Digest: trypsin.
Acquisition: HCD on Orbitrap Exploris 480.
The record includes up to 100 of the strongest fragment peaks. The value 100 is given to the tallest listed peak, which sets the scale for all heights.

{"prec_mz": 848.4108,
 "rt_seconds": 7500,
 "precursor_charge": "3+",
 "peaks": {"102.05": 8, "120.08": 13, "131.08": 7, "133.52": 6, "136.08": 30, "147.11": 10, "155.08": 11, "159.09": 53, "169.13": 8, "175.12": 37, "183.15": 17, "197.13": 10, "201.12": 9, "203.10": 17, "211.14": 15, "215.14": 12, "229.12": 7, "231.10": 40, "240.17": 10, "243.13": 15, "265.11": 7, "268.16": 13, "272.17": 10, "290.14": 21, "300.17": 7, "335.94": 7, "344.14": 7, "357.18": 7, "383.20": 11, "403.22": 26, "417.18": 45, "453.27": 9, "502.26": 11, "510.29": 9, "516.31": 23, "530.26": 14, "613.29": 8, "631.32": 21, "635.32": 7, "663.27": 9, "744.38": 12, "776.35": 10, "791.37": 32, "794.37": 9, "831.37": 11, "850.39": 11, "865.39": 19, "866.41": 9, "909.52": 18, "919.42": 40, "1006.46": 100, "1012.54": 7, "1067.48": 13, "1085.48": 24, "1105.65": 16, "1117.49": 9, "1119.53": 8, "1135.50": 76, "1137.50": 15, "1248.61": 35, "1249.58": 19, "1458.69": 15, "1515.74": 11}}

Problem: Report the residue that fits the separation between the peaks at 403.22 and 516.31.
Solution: Peak-to-peak difference 113.09; matches leucine or isoleucine (L/I), residue mass 113.08.

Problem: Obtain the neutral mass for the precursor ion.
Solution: 2542.211 Da [(m/z − 1.00728) × 3].

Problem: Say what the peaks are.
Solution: {"175.12": "y1 +R", "290.14": "y2 +D", "403.22": "y3 +I", "516.31": "y4 +L", "791.37": "y6 +C[+57.0215]D", "919.42": "y8 +AG", "1006.46": "y9 +S", "1135.50": "y10 +E", "1248.61": "y11 +L", "1515.74": "y14 +GPL", "231.10": "b2 +TE", "417.18": "b3 +W", "530.26": "b4 +I", "631.32": "b5 +T", "794.37": "b6 +Y", "1085.48": "b9 +AYG", "831.37": "y7-NH3", "1117.49": "y10-H2O", "866.41": "y16-H2O++", "613.29": "b5-H2O", "776.35": "b6-H2O", "1067.48": "b9-H2O", "203.10": "a2", "155.08": "internal-GP", "183.15": "internal-PL-CO", "197.13": "internal-IT-H2O", "201.12": "internal-DL-CO", "211.14": "internal-PL", "215.14": "internal-IT", "229.12": "internal-DL", "243.13": "internal-LE", "102.05": "E immonium", "136.08": "Y immonium", "159.09": "W immonium"}

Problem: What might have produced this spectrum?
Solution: TEWITYAYGPLLESAGC[+57.0215]DLIDR
P(correct): 99%
Runners-up: none

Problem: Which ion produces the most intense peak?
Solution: Ion: y9. m/z: 1006.46. Corresponds to the last 9 residues (SAGCDLIDR), charge 1+.

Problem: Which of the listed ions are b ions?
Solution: b2, b3, b4, b5, b6 and b9.